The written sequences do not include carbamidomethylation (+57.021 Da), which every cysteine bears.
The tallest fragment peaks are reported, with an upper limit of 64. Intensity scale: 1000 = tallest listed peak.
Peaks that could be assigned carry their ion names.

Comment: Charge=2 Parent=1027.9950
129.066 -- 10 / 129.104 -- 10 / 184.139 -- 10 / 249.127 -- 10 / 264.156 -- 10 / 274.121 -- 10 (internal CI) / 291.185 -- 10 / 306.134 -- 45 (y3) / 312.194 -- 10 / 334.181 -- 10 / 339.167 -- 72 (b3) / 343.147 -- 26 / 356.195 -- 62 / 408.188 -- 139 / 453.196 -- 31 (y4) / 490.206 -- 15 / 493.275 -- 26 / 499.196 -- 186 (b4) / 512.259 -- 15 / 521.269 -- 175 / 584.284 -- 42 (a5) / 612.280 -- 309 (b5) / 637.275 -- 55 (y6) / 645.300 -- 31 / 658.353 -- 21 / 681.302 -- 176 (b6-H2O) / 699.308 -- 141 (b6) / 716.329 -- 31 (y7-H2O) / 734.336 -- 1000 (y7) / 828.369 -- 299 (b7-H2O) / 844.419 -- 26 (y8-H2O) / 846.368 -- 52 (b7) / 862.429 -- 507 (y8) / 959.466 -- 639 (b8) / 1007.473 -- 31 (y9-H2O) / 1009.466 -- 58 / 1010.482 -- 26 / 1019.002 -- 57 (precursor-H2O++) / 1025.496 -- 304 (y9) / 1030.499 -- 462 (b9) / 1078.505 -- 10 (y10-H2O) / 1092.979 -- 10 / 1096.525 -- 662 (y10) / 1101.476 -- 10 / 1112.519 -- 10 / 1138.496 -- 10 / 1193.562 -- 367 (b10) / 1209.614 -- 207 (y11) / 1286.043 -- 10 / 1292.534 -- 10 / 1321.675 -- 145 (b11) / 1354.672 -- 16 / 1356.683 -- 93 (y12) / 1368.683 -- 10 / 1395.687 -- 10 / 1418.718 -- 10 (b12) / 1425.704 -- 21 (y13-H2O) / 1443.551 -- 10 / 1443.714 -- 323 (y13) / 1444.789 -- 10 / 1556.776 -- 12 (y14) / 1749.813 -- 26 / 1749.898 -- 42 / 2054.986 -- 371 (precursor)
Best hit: (-17.03)-QVQCISFIAYKPPSFTDA
Est. probability: 99%
Chemical formula: C95H139N21O28S
Theoretical neutral mass: 2053.9819 Da
Precursor mass error: -3.1 ppm
Share of listed intensity explained: 89%
Bonds covered: 12 of 17
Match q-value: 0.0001
Stretches of unproven order: Q1-Q3, P13-S14, T16-A18

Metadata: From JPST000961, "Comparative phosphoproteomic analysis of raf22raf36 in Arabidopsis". The specimen is from Arabidopsis thaliana. Protein digestion was performed with trypsin. Measured on TripleTOF 5600.